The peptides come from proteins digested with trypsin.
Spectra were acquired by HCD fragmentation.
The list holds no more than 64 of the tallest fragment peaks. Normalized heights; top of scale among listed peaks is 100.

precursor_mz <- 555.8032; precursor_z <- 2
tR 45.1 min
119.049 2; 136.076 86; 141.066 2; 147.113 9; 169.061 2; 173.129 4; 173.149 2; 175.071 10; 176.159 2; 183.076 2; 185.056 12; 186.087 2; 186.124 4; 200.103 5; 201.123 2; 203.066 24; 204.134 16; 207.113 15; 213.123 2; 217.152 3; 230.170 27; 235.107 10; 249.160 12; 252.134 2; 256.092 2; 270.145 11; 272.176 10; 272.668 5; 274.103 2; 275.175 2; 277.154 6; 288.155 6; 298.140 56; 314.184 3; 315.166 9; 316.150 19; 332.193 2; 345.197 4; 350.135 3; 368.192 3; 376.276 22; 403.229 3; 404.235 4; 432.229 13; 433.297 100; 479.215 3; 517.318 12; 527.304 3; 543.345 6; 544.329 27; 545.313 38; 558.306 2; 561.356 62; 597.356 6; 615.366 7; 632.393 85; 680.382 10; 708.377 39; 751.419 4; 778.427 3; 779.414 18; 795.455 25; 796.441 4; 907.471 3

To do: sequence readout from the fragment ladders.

Precursor m/z 555.8032 at 2+ works out to 1109.592 Da neutral mass.

y series from the C-terminal end, starting value H2O + H+ (19.018):
y1 376.276: +357.258 = K(+229.16)
y2 433.297: +57.021 = G
y3 561.356: +128.059 = Q
y4 632.393: +71.037 = A
y5 795.455: +163.062 = Y
End of the y ladder to MH+: 315.14 = a gap of unknown composition

Reading from the N-terminal end, the b series starts at a proton (1.007):
b2 203.066: +202.059 = possibly A + M, or D + S
b3 316.150: +113.084 = L/I
b4 479.215: +163.065 = Y

From these steps alone: <202.059>LYAQGK[TMT6plex]. L is written for L/I.

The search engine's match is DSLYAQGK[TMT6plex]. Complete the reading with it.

DS weighs 202.059, for the gap of 202.059.
The whole peptide comes to 1109.592 Da, against 1109.592 measured.

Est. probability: 99%
Assignments: y2 at 433.297 | imm Y at 136.076 | y4 at 632.393 | y3 at 561.356 | b3-H2O at 298.140 | tag ion at 230.170 | y3-NH3 at 544.329 | y5 at 795.455 | b2 at 203.066 | y1 at 376.276 | b3 at 316.150 | YA-CO internal at 207.113 | LY-CO internal at 249.160 | b2-H2O at 185.056 | YA internal at 235.107 | a2 at 175.071 | y4-NH3 at 615.366 | y3-H2O at 543.345 | LY internal at 277.154 | a3 at 288.155 | AQ internal at 200.103 | SL-CO internal at 173.129 | y5-NH3 at 778.427 | b4 at 479.215 | SL internal at 201.123 | QG internal at 186.087